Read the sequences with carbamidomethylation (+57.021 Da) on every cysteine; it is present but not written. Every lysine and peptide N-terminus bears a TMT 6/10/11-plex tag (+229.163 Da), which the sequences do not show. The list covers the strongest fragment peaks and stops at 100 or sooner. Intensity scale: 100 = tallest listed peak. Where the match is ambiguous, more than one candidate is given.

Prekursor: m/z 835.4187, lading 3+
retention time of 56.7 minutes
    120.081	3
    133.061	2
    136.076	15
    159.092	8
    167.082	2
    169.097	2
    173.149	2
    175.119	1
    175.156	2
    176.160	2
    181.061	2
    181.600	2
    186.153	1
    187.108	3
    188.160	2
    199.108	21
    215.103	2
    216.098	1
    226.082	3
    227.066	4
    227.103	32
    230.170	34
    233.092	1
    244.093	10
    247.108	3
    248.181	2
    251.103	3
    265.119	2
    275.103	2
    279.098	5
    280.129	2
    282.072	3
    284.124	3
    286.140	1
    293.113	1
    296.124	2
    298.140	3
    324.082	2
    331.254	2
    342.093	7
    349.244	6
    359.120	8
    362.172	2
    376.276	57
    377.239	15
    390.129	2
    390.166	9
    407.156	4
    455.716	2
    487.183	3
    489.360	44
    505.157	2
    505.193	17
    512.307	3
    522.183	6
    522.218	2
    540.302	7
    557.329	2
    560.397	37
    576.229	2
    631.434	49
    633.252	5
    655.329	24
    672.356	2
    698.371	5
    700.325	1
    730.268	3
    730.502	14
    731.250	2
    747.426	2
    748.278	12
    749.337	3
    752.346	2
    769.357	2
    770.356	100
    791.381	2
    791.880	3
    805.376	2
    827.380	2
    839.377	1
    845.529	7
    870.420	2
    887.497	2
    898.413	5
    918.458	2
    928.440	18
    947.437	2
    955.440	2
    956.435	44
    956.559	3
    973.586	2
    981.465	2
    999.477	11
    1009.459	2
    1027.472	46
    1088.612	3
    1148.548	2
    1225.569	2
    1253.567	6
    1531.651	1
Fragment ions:
mz,ion
376.276,y1
489.360,y2
560.397,y3
631.434,y4
730.502,y5
845.529,y6
973.586,y7
1088.612,y8
377.239,b1
540.302,b2
655.329,b3
770.356,b4
956.435,b5
1027.472,b6
1253.567,b8
1531.651,b10
956.559,y7-NH3
752.346,b4-H2O
1009.459,b6-H2O
349.244,a1
512.307,a2
928.440,a5
999.477,a6
1225.569,a8
169.097,int. AP
187.108,int. DV-CO
199.108,int. PE-CO
215.103,int. DV
216.098,int. DQ-CO
227.103,int. PE
244.093,int. DQ
251.103,int. YD-CO
265.119,int. EY-CO
275.103,int. EY-H2O
279.098,int. YD
280.129,int. APE-H2O
286.140,int. DVA
293.113,int. EY
298.140,int. APE
359.120,int. DQD
390.166,int. PEY
407.156,int. YDQ
505.193,int. PEYD
522.183,int. YDQD
633.252,int. PEYDQ
748.278,int. PEYDQD
120.081,imm. F
136.076,imm. Y
159.092,imm. W
230.170,whole tag
Rank 1: FYDDWAPEYDQDVAALK
Probability: 99%
Could also be: none in contention
Modifications: only the fixed ones
Molecular formula: C111[13C]8H168N22[15N]2O35
Calculated monoisotopic mass: 2503.2313 Da
Precursor mass error: +1.2 ppm
Intensity explained: 86%
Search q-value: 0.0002
Precursor neutral mass: 2503.234 Da

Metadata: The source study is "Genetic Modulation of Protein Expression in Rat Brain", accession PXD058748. Biological source: Rattus norvegicus. Proteolysis: trypsin. Acquired on Orbitrap Fusion with HCD.